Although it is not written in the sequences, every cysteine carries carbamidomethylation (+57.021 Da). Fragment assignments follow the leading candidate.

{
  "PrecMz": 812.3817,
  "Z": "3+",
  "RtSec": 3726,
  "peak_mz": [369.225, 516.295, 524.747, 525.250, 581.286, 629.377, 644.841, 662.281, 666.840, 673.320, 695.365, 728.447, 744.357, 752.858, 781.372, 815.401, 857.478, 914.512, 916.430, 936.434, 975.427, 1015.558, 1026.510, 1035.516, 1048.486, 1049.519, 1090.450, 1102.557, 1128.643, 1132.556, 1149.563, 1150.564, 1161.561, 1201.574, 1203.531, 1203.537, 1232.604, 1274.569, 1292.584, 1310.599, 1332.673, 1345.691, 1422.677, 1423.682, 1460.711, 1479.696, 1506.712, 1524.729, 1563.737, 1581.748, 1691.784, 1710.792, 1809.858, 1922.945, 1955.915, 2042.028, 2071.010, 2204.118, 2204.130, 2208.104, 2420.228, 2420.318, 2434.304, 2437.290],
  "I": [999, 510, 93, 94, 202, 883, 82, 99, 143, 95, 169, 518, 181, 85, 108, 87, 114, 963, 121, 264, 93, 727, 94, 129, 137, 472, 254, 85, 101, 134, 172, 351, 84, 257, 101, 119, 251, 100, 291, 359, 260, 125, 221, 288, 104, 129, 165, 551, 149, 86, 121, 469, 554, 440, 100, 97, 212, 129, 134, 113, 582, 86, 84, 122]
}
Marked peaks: 1090.450 is y9 | 1232.604 is b12 | 581.286 is b11²⁺ | 744.357 is y6 | 1048.486 is b10 | 1345.691 is b13 | 916.430 is b18-H2O²⁺ | 1691.784 is b16 | 1203.537 is y10 | 1460.711 is b14 | 1274.569 is y11 | 673.320 is y5 | 525.250 is b10²⁺ M+1 | 524.747 is b10²⁺ | 975.427 is y8 | 815.401 is y7 | 1161.561 is b11
Best hit: AGYKPGDDIMIALDCAASEFYK (confidence 90%)
Modified residues: only the fixed ones
Elemental formula: C108H163N25O35S2
Calculated mass: 2434.1185 Da
Error: +2.0 ppm
Explained intensity: 15%
Bond coverage: 8 of 21
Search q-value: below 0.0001
Protein match: Enolase (eno, A0A3M7TCH9)
Residues: 228-249
Taxon: Chryseobacterium nematophagum
Neutral mass: 2434.123 Da
Order not shown by the fragments: A1-M10, S18-K22

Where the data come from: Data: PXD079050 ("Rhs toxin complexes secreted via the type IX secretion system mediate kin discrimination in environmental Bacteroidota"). Sample: Chryseobacterium nematophagum. Conditions of this sample: material: culture supernatant (secreted proteins); genotype: wild type; time: overnight culture; extract: TCA precipitation. The digestion used trypsin. Instrument | timsTOF HT.